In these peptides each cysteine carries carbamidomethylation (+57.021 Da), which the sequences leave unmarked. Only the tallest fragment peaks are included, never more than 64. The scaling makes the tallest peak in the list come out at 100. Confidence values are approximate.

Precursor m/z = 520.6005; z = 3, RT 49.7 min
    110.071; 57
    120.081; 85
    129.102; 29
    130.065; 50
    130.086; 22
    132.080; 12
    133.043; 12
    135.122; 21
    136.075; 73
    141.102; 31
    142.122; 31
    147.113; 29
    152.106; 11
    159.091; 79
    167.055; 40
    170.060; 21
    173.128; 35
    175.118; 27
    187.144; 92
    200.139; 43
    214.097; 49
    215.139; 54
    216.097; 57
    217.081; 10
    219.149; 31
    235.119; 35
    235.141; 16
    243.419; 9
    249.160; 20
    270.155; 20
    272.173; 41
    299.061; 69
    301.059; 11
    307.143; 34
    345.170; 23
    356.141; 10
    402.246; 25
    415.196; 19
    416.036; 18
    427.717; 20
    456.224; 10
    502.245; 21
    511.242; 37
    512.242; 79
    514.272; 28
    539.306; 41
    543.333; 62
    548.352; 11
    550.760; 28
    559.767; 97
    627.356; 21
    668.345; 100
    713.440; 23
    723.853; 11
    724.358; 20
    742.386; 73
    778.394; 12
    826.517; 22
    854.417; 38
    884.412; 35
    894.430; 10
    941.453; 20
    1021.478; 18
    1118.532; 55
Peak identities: 110.071: imm(H); 120.081: imm(F); 129.102: y(1)-H2O; 130.086: y(1)-NH3; 133.043: imm(C(cam)); 147.113: y(1); 187.144: a(2); 215.139: b(2); 307.143: y(2); 511.242: y(8)++; 550.760: y(9)-H2O++; 559.767: y(9)++; 668.345: y(5); 723.853: y(12)++; 884.412: y(7); 1021.478: y(8); 1118.532: y(9)
Possible identities: {"LTNLPHTDFTLCK": "99%"}
Formula: C69H110N18O21S
Intensity explained: 35%
From protein: Eukaryotic translation initiation factor 3 subunit K (EIF3K, Q9UBQ5)
Protein positions: 74-86
Organism: Homo sapiens
Measured neutral mass: 1558.780 Da

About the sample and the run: Sampled organism(s): Homo sapiens. Steady-state SILAC comparison of autophagy-deficient (Atg5 knockout) and wild-type primary human fibroblasts. Heavy-labeled wild-type cells with vector were mixed 1:1 with unlabeled Atg5-/- cells from quiescent cultures, then fractionated and analyzed by LC-MS/MS. Experimental condition: run type: fraction series; material: primary fibroblasts, quiescent; genotype: mixed 1:1: Atg5 knockout and wild type with vector; method: SILAC 13C6 Arg/Lys heavy (wild type) vs light (Atg5-/-), high-pH fractionation, Q Exactive; silac mix: heavy wild type plus vector, light Atg5-/-; fraction: fraction 6. Peptide fragmentation: HCD.